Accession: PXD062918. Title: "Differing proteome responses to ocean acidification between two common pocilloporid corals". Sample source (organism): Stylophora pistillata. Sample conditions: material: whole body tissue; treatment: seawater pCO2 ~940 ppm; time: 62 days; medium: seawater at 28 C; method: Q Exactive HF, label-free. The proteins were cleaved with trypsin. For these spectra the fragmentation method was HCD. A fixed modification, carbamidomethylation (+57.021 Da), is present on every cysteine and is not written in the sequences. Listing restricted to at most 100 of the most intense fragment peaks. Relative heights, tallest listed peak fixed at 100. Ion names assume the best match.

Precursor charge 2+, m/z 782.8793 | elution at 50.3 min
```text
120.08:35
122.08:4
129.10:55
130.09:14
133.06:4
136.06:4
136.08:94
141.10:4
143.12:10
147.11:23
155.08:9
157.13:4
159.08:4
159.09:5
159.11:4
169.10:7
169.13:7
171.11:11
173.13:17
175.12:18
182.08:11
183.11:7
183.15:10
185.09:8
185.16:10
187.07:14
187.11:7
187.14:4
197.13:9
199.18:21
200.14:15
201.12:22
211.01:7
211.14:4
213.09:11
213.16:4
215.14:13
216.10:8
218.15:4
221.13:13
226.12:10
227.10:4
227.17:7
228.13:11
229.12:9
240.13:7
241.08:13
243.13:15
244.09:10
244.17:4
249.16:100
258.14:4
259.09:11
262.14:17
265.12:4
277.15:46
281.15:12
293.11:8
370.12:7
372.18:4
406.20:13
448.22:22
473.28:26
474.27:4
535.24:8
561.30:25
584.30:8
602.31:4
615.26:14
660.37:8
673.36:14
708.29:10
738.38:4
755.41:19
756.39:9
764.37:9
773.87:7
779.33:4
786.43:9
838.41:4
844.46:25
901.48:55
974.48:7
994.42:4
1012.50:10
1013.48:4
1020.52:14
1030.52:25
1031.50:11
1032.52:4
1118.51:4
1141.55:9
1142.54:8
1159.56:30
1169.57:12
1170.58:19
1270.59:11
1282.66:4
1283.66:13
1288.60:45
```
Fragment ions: 129.10 y1-H2O | 130.09 y1-NH3 | 136.08 Imm-Y | 147.11 y1 | 155.08 int. GP | 159.08 int. EG-CO | 159.09 Imm-W | 159.11 int. SV-CO | 169.10 int. SV-H2O | 185.09 int. PS | 185.16 int. VL-CO | 187.07 int. EG | 187.11 int. SV | 213.16 int. VL | 215.14 int. LE-CO | 241.08 int. EE-H2O | 243.13 int. LE | 249.16 a2 | 259.09 int. EE | 262.14 y2 | 277.15 b2 | 406.20 b3 | 448.22 y3 | 535.24 b4 | 561.30 y4 | 660.37 y5 | 773.87 prec-H2O++ | 844.46 y7 | 901.48 y8 | 1012.50 y9-H2O | 1030.52 y9 | 1141.55 y10-H2O | 1142.54 y10-NH3 | 1159.56 y10 | 1270.59 y11-H2O | 1288.60 y11
ID: YLEEEGPSVLWDK
Match confidence: secure, 99%
PTMs: none
Bond coverage: 10 of 12
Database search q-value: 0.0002
Organism: Stylophora pistillata
Precursor neutral mass: 1563.744 Da
Stretches of unproven order: Y1-L2, P7-S8